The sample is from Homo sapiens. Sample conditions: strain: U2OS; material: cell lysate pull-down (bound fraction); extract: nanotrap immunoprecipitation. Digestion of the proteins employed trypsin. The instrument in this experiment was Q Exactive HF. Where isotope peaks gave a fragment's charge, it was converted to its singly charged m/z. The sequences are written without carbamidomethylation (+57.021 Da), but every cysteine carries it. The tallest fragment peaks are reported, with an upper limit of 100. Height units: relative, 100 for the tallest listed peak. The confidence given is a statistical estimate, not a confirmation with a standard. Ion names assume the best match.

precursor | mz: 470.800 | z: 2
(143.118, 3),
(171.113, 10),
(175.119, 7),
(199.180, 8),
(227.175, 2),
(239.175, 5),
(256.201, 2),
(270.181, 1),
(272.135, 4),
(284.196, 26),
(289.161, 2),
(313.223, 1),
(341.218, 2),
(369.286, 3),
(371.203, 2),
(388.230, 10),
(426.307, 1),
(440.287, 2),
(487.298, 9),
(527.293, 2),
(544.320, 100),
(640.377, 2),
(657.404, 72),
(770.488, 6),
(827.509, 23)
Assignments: 175.119 [y1] | 289.161 [y2] | 388.230 [y3] | 487.298 [y4] | 544.320 [y5] | 657.404 [y6] | 770.488 [y7] | 827.509 [y8] | 171.113 [b2] | 284.196 [b3] | 272.135 [y2-NH3] | 371.203 [y3-NH3] | 527.293 [y5-NH3] | 640.377 [y6-NH3] | 143.118 [a2] | 256.201 [a3] | 199.180 [internal II-CO] | 227.175 [internal II] | 270.181 [internal IGV] | 341.218 [internal GIIG]
Putative IDs: {"LGIIGVVNR": "99%"}
Molecular formula: C42H77N13O11
Monoisotopic mass: 939.5866 Da
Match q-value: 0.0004
Source protein: Dynamin-1-like protein (DNM1L, O00429)
Order taken from the database: none